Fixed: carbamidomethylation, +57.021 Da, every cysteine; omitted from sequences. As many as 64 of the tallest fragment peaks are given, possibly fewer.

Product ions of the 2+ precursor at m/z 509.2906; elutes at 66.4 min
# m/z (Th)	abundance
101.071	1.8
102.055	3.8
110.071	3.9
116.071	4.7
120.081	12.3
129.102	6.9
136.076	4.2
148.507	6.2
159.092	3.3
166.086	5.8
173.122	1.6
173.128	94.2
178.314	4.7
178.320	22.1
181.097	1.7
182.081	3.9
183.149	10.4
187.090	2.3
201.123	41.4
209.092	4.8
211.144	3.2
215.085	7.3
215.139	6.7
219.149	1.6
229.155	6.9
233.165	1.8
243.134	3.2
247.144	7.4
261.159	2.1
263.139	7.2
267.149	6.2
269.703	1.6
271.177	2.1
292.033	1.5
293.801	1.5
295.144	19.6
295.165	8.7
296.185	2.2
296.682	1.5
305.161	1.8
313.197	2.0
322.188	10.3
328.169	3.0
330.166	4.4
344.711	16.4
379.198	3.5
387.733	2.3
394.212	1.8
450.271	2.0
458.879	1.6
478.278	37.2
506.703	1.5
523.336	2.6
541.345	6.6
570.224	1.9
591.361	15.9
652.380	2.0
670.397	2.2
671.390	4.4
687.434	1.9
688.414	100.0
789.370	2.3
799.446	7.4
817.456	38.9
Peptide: SIEPIGVRF
Confidence: 99%
Mods: none; Monoisotopic mass: 1016.5655 Da; Intensity explained: 70%; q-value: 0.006; Protein match: Ceruloplasmin (CP, P00450); Position in protein: 474-482; Species: Homo sapiens; Neutral mass: 1016.567 Da
Fragment ions: 166.086 y1; 322.188 y2; 478.278 y4; 591.361 y5; 296.185 y5++; 688.414 y6; 344.711 y6++; 817.456 y7; 201.123 b2; 330.166 b3; 305.161 y2-NH3; 671.390 y6-NH3; 799.446 y7-H2O; 173.128 a2; 183.149 internal PI-CO; 211.144 internal PI; 215.139 internal IE-CO; 243.134 internal IE; 313.197 internal GVR; 523.336 internal PIGVR; 102.055 imm(E); 120.081 imm(F)

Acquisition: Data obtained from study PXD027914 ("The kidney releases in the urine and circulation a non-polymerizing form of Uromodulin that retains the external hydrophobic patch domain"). Organism: Homo sapiens. Conditions of this sample: method: Orbitrap Fusion Lumos, chymotrypsin digest, EThcD. Proteolysis was carried out with chymotrypsin. Fragmentation technique: HCD.